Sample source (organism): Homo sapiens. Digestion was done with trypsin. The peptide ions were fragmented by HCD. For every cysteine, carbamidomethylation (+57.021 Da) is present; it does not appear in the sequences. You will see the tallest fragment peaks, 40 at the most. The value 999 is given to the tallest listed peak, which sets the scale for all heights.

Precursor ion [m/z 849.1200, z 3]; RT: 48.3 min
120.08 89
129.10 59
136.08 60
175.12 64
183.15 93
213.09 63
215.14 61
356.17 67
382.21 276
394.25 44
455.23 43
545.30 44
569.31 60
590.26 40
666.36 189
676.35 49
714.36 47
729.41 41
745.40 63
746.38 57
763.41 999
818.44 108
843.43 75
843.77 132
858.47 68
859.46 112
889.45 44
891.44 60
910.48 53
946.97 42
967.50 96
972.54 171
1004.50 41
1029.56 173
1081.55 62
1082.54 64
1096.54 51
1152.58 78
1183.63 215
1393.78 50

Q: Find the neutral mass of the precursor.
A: It is 2544.338 Da, since (m/z − 1.00728) × 3 gives that value.

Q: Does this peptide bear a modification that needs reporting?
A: Yes; cyclisation to pyroglutamate on the N-terminus.

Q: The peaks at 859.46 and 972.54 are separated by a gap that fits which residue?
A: The match is leucine or isoleucine (L/I): gap 113.08, residue mass 113.08.

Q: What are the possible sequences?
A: {"[Gln->pyro-Glu]-QMLVPHGLLGPGPIANGFPPGGPGGPK": "99%"}

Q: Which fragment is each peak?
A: 763.41 [y9]; 382.21 [y9²⁺]; 1183.63 [b12]; 666.36 [y8]; 1029.56 [b10]; 972.54 [b9]; 843.77 [p-NH3³⁺ iso1]; 859.46 [b8]; 818.44 [b17²⁺]; 967.50 [y11]; 120.08 [F immonium]; 1152.58 [y13]; 843.43 [p-NH3³⁺]; 356.17 [b3]; 1081.55 [y12]; 569.31 [y7]; 129.10 [y1-H2O]; 746.38 [y9-NH3]; 910.48 [y10]; 1393.78 [b14]; 455.23 [b4]

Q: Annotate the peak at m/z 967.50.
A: Assignment for m/z 967.50: y11, i.e. the last 11 residues (GFPPGGPGGPK), charge 1+.

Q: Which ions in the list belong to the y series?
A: y7, y8, y9, y10, y11, y12 and y13.

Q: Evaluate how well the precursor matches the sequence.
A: The mass error is +2.8 ppm, as the calculated m/z is 849.1177.